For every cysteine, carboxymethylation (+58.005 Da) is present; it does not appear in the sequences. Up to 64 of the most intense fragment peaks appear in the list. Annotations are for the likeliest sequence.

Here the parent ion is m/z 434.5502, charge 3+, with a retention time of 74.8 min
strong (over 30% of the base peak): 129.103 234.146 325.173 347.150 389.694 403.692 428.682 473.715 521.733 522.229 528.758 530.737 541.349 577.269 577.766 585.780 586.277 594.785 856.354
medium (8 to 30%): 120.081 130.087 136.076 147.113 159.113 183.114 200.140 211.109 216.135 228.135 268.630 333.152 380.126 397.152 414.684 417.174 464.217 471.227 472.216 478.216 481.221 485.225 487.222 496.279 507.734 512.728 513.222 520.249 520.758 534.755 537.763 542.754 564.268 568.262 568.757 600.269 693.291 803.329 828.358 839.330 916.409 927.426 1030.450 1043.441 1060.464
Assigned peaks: y1-H2O at 129.103, y1-NH3 at 130.087, immonium Y at 136.076, y1 at 147.113, a2 at 200.140, b2-NH3 at 211.109, y2-H2O at 216.135, b2 at 228.135, y2 at 234.146, y9-H2O++ at 472.216, y9++ at 481.221, y4 at 496.279, y10-H2O++ at 528.758, y10++ at 537.763, y11-H2O++ at 585.780, y11-NH3++ at 586.277, y11++ at 594.785
Sequences that fit:
1) INIGGALEYVSK and a calcium ion in place of two protons (+37.947 Da), position not fixed by the fragments 0.90
Neutral mass: 1300.629 Da

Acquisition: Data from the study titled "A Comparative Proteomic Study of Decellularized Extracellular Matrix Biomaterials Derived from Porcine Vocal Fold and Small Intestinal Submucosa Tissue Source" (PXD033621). The origin of the sample is Sus scrofa. Sample details: material: vocal fold; treatment: decellularized. The digestion used trypsin. The instrument was Orbitrap Fusion.